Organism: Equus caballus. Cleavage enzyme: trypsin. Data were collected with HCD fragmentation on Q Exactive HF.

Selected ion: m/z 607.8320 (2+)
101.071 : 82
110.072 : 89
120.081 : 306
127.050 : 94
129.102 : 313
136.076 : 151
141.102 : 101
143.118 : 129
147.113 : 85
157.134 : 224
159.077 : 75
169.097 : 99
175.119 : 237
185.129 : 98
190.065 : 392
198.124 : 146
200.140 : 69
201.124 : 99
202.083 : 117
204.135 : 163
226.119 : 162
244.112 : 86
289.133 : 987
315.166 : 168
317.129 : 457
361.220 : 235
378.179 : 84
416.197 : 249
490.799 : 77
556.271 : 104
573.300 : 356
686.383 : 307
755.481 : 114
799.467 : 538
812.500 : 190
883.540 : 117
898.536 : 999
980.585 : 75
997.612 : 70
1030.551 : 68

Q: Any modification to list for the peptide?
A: The answer is yes: carbamidomethylation on the N-terminus and carbamidomethylation on C1.

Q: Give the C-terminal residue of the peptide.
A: Arginine (R).

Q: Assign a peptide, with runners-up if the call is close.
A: [+57.0215]-C[+57.0215]VVILPDSVR (90%)

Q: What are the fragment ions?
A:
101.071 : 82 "?"
110.072 : 89 "?"
120.081 : 306 "?"
127.050 : 94 "?"
129.102 : 313 "?"
136.076 : 151 "?"
141.102 : 101 "?"
143.118 : 129 "?"
147.113 : 85 "?"
157.134 : 224 "?"
159.077 : 75 "?"
169.097 : 99 "?"
175.119 : 237 "y1"
185.129 : 98 "?"
190.065 : 392 "a1"
198.124 : 146 "?"
200.140 : 69 "?"
201.124 : 99 "?"
202.083 : 117 "?"
204.135 : 163 "?"
226.119 : 162 "?"
244.112 : 86 "?"
289.133 : 987 "a2"
315.166 : 168 "?"
317.129 : 457 "b2"
361.220 : 235 "y3"
378.179 : 84 "?"
416.197 : 249 "b3"
490.799 : 77 "?"
556.271 : 104 "y5-NH3"
573.300 : 356 "y5"
686.383 : 307 "y6"
755.481 : 114 "?"
799.467 : 538 "y7"
812.500 : 190 "?"
883.540 : 117 "?"
898.536 : 999 "y8"
980.585 : 75 "y9-NH3"
997.612 : 70 "y9"
1030.551 : 68 "?"

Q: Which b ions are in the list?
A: b2 and b3.

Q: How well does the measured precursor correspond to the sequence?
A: Theory gives m/z 607.8317; the error is then +0.5 ppm.

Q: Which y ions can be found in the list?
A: y1, y3, y5, y6, y7, y8 and y9.

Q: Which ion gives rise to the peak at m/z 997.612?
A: m/z 997.612 is y9: the last 9 residues (VVILPDSVR), charge 1+.